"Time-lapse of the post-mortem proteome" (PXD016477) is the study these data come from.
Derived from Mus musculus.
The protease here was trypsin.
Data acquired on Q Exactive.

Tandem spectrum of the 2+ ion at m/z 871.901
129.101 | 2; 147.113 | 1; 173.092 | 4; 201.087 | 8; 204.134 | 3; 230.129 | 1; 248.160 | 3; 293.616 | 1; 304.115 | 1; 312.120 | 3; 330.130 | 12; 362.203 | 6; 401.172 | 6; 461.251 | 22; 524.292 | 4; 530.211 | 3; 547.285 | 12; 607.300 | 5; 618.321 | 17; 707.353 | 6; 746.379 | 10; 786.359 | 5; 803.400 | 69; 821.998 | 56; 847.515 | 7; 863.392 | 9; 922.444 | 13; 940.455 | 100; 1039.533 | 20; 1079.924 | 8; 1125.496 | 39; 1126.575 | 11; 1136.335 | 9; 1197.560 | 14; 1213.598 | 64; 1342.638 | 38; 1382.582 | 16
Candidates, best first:
1. AEEAESSVHGQAGQNTK (0.99)
Share of listed intensity explained: 75%; Cleavages seen: 14 of 16; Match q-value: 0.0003; Measured neutral mass: 1741.787 Da; Stretches of unproven order: A1-E2, G13-Q14
Matched peaks:
y1-H2O	129.101
y1	147.113
a2	173.092
b2	201.087
y2	248.160
internal ESS	304.115
b3-H2O	312.120
b3	330.130
y3	362.203
b4	401.172
b5	530.211
y5	547.285
y12++	607.300
y6	618.321
y7	746.379
y8	803.400
precursor-NH3++	863.392
y9-H2O	922.444
y9	940.455
y10	1039.533
b11	1125.496
y11	1126.575
y12	1213.598
y13	1342.638